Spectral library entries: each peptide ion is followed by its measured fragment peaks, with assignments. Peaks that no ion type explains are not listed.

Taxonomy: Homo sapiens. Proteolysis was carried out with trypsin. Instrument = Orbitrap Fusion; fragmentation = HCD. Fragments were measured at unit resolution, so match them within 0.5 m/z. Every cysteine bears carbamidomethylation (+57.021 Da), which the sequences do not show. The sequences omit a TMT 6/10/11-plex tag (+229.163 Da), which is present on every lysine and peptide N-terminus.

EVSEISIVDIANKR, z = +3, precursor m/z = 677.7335
(175.17,32) "y1"
(331.37,25) "a1"
(359.33,34) "b1"
(416.02,100) "y9+++ or y5++"
(473.39,35) "y6++"
(523.18,19) "y7++"
(629.48,26) "y3-NH3"
(674.48,40) "b4"
(717.50,28) "y4"
(787.77,22) "y12++"
(830.57,19) "y5"
(874.62,23) "b6"
(1044.61,23) "y7"
Estimated confidence: near certain

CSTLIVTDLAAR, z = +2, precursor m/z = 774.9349
(175.17,66) "y1"
(229.23,21) "y2-NH3"
(362.22,23) "a1"
(390.17,16) "b1"
(430.34,100) "y4"
(545.40,15) "y5"
(578.40,38) "b3"
(646.48,14) "y6"
(691.43,46) "b4"
(745.65,16) "y7"
(766.07,18) "precursor-H2O++"
(804.60,46) "b5"
(858.67,21) "y8"
(903.69,30) "b6"
(1119.78,49) "b8"
(1159.80,29) "y11"
Estimated confidence: near certain

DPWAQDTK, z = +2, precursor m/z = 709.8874
(345.30,100) "b1"
(358.38,7) "y1-H2O"
(376.37,24) "y1"
(442.41,9) "b2"
(477.45,70) "y2"
(537.98,7) "y7++"
(592.48,22) "y3"
(600.47,21) "a3"
(628.45,21) "b3"
(671.47,9) "a4"
(699.57,22) "b4"
(720.53,25) "y4"
(791.59,33) "y5"
(827.60,13) "b5"
(942.61,38) "b6"
(943.69,11) "b6 iso1"
(977.69,13) "y6"
(1056.74,6) "y7-H2O"
(1074.74,96) "y7"
(1075.83,6) "y7 iso1"
Estimated confidence: near certain

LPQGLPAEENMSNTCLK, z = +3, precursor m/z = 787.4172
(315.32,11) "a1"
(343.34,38) "b1"
(376.38,52) "y1"
(377.36,9) "y1 iso1"
(489.50,33) "y2"
(490.50,7) "y2 iso1"
(568.48,10) "b3"
(625.50,44) "b4"
(626.50,17) "b4 iso1"
(649.52,34) "y3"
(650.51,10) "y3 iso1"
(705.70,5) "b11++"
(710.62,30) "a5"
(738.64,100) "b5"
(739.61,39) "b5 iso1"
(750.58,22) "y4"
(751.59,9) "y4 iso1"
(846.59,5) "y5-H2O"
(847.64,10) "y5-NH3 or b14-H2O++"
(864.65,19) "y5"
(865.59,8) "y5 iso1"
(906.74,13) "b7"
(907.75,5) "b7 iso1"
(933.66,7) "y6-H2O"
(934.64,13) "y6-NH3"
(935.68,5) "y6-NH3 iso1"
(951.68,33) "y6"
(952.68,15) "y6 iso1"
(1035.75,13) "b8"
(1036.76,8) "b8 iso1"
(1082.72,6) "y7"
(1164.82,9) "b9"
(1165.80,6) "b9 iso1"
(1196.78,5) "y8"
(1278.87,8) "b10"
(1279.89,6) "b10 iso1"
Estimated confidence: near certain